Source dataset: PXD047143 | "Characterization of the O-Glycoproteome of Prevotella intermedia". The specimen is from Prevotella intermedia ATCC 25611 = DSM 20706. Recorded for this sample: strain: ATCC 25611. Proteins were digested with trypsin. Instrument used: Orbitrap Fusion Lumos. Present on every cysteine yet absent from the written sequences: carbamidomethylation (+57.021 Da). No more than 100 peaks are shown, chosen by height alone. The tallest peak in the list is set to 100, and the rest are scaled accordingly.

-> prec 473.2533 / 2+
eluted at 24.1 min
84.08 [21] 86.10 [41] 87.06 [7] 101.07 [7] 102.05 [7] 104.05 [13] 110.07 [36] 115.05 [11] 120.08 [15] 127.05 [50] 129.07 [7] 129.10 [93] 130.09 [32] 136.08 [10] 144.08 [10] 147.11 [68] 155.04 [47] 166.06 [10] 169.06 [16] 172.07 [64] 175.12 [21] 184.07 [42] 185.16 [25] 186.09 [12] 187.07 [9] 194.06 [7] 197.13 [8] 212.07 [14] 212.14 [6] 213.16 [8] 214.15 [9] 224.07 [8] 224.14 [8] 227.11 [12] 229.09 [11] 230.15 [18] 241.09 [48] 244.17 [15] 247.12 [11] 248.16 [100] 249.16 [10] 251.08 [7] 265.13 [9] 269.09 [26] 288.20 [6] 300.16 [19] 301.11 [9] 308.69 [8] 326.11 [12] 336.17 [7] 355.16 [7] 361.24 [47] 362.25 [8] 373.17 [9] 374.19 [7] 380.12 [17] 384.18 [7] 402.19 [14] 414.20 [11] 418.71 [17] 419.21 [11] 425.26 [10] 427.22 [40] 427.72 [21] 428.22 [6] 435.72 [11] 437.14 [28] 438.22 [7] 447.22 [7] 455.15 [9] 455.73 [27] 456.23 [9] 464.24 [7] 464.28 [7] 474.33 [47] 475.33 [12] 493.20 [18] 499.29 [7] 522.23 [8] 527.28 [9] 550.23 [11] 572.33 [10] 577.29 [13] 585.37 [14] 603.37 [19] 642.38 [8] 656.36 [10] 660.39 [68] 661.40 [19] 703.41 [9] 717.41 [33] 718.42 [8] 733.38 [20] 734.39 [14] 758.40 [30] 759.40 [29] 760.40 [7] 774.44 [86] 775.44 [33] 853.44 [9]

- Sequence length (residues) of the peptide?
  The peptide is 10 residues long.

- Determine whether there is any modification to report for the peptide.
  No modification to report.

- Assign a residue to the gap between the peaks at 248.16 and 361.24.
  The spacing of 113.08 matches leucine or isoleucine (L/I), whose residue mass is 113.08.

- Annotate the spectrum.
  147.11	y1 +K
248.16	y2 +T
361.24	y3 +L
603.37	y5 +EL
660.39	y6 +G
717.41	y7 +G
774.44	y8 +G
172.07	b2 +GN
229.09	b3 +G
129.10	y1-H2O
130.09	y1-NH3
230.15	y2-H2O
642.38	y6-H2O
155.04	b2-NH3
212.07	b3-NH3
269.09	b4-NH3
326.11	b5-NH3
455.15	b6-NH3
144.08	a2
464.24	parent-H2O²⁺
115.05	int(GG)
169.06	int(GE-H2O)
187.07	int(GE)
300.16	int(GEL)
301.11	int(GGGE)
84.08	imm K-NH3
86.10	imm L/I
87.06	imm N
102.05	imm E
249.16	y2 iso1
362.25	y3 iso1
661.40	y6 iso1
718.42	y7 iso1
775.44	y8 iso1

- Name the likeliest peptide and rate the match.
  GNGGGELLTK, 99%

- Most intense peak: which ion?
  The ion observed at m/z 248.16 is y2. It represents the last 2 residues (TK), charge 1+.

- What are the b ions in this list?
  b2 and b3.

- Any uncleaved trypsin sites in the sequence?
  Missed cleavages: none.

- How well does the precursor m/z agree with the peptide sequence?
  Using the theoretical m/z of 473.2536, one obtains an error of -0.7 ppm.